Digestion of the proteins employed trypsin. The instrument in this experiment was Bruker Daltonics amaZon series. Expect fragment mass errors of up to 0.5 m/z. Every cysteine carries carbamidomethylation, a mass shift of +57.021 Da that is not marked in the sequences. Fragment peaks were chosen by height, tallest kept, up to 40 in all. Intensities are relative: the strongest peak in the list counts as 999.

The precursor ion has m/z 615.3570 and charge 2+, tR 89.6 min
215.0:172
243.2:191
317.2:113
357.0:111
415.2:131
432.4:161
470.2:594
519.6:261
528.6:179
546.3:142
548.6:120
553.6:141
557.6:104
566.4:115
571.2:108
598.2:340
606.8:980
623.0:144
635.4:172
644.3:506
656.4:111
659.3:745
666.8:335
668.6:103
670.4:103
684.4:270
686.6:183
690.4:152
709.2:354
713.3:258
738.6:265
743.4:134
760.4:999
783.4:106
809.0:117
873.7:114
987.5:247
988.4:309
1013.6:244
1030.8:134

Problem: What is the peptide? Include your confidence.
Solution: LENITINDLGK
Certainty: confident
Runners-up: -

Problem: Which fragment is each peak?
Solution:
215.0  a2
243.2  b2
317.2  y3
415.2  y4-NH3
470.2  b4
546.3  y5
571.2  b5
656.4  a6
659.3  y6
684.4  b6
743.4  y7-NH3
760.4  y7
987.5  y9

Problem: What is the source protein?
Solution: Chaperonin GroEL (groEL, S7TX77), residues 308 to 318.

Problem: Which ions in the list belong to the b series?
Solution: b2, b4, b5 and b6.